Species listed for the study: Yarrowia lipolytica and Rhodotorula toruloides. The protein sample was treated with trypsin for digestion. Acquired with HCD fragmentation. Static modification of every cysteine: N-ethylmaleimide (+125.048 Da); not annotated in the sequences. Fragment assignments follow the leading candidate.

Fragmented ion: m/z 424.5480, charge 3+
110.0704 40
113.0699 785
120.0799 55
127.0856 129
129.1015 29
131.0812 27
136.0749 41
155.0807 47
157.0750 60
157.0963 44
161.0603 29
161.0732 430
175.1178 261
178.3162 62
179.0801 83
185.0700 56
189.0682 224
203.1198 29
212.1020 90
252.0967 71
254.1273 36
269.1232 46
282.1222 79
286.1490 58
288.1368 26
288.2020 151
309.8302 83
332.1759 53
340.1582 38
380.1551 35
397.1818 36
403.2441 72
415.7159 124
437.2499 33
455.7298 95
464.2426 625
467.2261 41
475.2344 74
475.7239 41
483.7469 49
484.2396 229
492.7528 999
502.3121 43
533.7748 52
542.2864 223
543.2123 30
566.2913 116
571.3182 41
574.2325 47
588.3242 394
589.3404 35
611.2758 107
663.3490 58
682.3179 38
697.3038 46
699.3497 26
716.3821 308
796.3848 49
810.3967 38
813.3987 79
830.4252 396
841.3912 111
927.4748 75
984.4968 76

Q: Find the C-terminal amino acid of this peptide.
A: Residue: arginine (R).

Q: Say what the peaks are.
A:
* 175.1178 = y1 +R
* 288.2020 = y2 +I
* 588.3242 = y4 +YH
* 716.3821 = y5 +Q
* 830.4252 = y6 +N
* 415.7159 = y6²⁺
* 927.4748 = y7 +P
* 464.2426 = y7²⁺
* 984.4968 = y8 +G
* 492.7528 = y8²⁺
* 542.2864 = y9²⁺ +V
* 189.0682 = b2 +GM
* 288.1368 = b3 +V
* 286.1490 = y4-NH3²⁺
* 699.3497 = y5-NH3
* 813.3987 = y6-NH3
* 455.7298 = y7-NH3²⁺
* 484.2396 = y8-NH3²⁺
* 533.7748 = y9-NH3²⁺
* 161.0732 = a2
* 127.0856 = int GP-CO
* 129.1015 = int VG-CO
* 155.0807 = int GP
* 157.0963 = int VG
* 212.1020 = int PN
* 269.1232 = int GPN
* 340.1582 = int PNQ
* 397.1818 = int GPNQ
* 110.0704 = immonium H
* 136.0749 = immonium Y

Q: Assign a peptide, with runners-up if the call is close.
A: GMVGPNQYHIR - 99%

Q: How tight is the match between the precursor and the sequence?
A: The calculated m/z is 424.5486, so the error is -1.5 ppm.

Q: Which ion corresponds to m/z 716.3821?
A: m/z 716.3821 is due to y5, that is, the last 5 residues (QYHIR), charge 1+.